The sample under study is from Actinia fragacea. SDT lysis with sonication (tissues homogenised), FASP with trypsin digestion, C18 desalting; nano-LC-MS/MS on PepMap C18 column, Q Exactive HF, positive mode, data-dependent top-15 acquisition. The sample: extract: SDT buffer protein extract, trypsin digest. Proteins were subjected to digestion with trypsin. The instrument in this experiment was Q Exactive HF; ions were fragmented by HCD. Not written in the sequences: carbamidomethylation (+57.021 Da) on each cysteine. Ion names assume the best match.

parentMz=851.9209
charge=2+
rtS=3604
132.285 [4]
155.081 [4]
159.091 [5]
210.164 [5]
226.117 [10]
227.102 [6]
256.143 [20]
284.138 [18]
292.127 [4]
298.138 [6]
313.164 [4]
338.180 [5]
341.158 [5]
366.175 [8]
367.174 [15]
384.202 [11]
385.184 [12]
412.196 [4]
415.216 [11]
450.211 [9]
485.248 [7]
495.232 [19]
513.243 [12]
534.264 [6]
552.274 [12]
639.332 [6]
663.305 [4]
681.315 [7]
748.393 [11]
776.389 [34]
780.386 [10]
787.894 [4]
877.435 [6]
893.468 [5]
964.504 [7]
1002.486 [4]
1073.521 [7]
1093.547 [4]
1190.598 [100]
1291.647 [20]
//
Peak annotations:
155.081	internal-GP
159.091	imm. W
226.117	b3
227.102	internal-PE
256.143	internal-PW-CO
284.138	internal-PW
298.138	internal-PEA
341.158	internal-GPW
366.175	internal-VEH
367.174	internal-PWT-H2O
384.202	a4
385.184	internal-PWT
412.196	b4
415.216	y4
485.248	a5
495.232	b5-H2O
513.243	b5
534.264	y5-H2O
552.274	y5
639.332	internal-PEAIVE
663.305	y6-H2O
681.315	y6
780.386	y7
787.894	y14^2
893.468	y8
964.504	y9
1093.547	y10
1190.598	y11
1291.647	y12
Proposed sequence: AGPWTPEAIVEHPEAV
Estimated confidence: high, 99%
PTMs: none | Intensity explained: 79% | Cleavages seen: 11 of 15 | Source protein: Betaine--homocysteine S-methyltransferase 1-like (LOC116294619, A0A6P8HSE7) | Residues: 35-50 | Order not shown by the fragments: A1-G2, P13-V16